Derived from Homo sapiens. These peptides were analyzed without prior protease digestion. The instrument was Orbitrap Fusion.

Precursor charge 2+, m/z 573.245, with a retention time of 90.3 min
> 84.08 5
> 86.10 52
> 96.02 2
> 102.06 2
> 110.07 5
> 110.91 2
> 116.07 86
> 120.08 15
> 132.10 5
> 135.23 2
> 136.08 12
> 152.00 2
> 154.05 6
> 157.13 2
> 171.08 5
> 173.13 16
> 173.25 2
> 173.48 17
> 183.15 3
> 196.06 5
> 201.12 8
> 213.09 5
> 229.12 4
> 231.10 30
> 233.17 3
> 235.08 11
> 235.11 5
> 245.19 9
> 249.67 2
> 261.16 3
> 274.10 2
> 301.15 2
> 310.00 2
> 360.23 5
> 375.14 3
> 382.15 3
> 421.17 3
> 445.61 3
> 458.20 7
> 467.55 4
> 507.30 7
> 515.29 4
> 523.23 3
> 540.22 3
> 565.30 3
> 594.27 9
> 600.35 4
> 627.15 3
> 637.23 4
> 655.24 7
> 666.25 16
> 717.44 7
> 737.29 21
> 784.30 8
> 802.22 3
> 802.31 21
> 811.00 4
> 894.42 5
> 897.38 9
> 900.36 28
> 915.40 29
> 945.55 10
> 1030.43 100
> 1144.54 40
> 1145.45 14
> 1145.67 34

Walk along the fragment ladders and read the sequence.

With a charge of 2+, the precursor at m/z 573.245 amounts to 1144.475 Da as a neutral molecule.

Reading the b ions from the N-terminus, with a proton (1.007) as the start:
b2 235.08: +234.07 = a gap (could be M(+15.99) + S, in either order)
b3 382.15: +147.07 = F
b5 540.22: +158.07 = a gap (could be A + S, or G + T, in either order)
b6 655.24: +115.02 = D
b7 802.31: +147.07 = F
b8 915.40: +113.09 = L/I
b9 1030.43: +115.03 = D
What is left from the last b ion to MH+ less water: 97.04 = P

Putting the steps together: [234.07]F[158.07]DFLDP. This is not a full sequence. Each L may be isoleucine.

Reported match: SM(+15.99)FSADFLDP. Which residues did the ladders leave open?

Gap 234.07 -> SM(+15.99) (234.067)
Gap 158.07 -> SA (158.069)
Its calculated mass is 1144.475 Da, and the precursor gives 1144.475.

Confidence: near certain
Fragment ions: 86.10 L/I immonium | 116.07 y_1+ | 120.08 F immonium | 171.08 b_2-CH4SO+ | 201.12 internal-LD-CO | 213.09 y_2-H2O+ | 229.12 internal-LD | 231.10 y_2+ | 233.17 internal-FL-CO | 235.08 b_2+ | 235.11 internal-FS | 261.16 internal-FL | 274.10 internal-SAD | 382.15 b_3+ | 421.17 internal-FSAD | 540.22 b_5+ | 637.23 b_6-H2O+ | 655.24 b_6+ | 784.30 b_7-H2O+ | 802.31 b_7+ | 897.38 b_8-H2O+ | 915.40 b_8+ | 1030.43 b_9+